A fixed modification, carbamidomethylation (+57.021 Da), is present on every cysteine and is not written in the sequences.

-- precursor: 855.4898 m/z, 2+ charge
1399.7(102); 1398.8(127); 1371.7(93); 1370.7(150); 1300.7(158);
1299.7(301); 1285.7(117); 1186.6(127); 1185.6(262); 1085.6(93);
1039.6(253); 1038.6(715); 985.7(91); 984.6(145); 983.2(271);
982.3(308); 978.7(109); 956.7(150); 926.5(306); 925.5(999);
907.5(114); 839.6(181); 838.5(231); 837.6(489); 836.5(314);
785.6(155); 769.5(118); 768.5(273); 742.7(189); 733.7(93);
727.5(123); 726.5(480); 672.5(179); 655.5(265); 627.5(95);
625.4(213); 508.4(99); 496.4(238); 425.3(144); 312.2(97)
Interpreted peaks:
312.2: y2+ +MR[+6.0201]
425.3: y3+ +L
496.4: y4+ +A
625.4: y5+ +E
726.5: y6+ +T
925.5: y8+ +AQ
1038.6: y9+ +L
1185.6: y10+ +F
1299.7: y11+ +N
1370.7: y12+ +A
742.7: y13++ +L
672.5: b6+
785.6: b7+ +L
984.6: b9+ +AQ
1085.6: b10+ +T
1285.7: b12+ +EA
1398.8: b13+ +L
836.5: y7-H2O+
907.5: y8-H2O+
508.4: b5-NH3+
655.5: b6-NH3+
768.5: b7-NH3+
956.7: a9+
727.5: y6+ isotope
769.5: b7-NH3+ isotope
926.5: y8+ isotope
985.7: b9+ isotope
1039.6: y9+ isotope
1186.6: y10+ isotope
1300.7: y11+ isotope
1371.7: y12+ isotope
1399.7: b13+ isotope
What it could be:
* ILLANFLAQTEALMR[+6.0201] (prob. 99%)
Theoretical neutral mass: 1708.9641 Da
Mass error: +0.5 ppm
Intensity explained: 80%
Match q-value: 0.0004
Taxon: Homo sapiens
Precursor neutral mass: 1708.965 Da
Residues whose order the peaks leave open: A8-Q9, M14-R15

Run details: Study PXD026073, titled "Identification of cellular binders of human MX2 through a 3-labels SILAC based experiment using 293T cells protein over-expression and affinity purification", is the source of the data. Sample organism: Homo sapiens. Recorded for this sample: strain: 293T; material: cell lysate; extract: streptavidin affinity purification. The proteins underwent trypsin digestion. Note that the instrument was LTQ Orbitrap Velos. Fragment masses are of low resolution, good to about 0.5 m/z.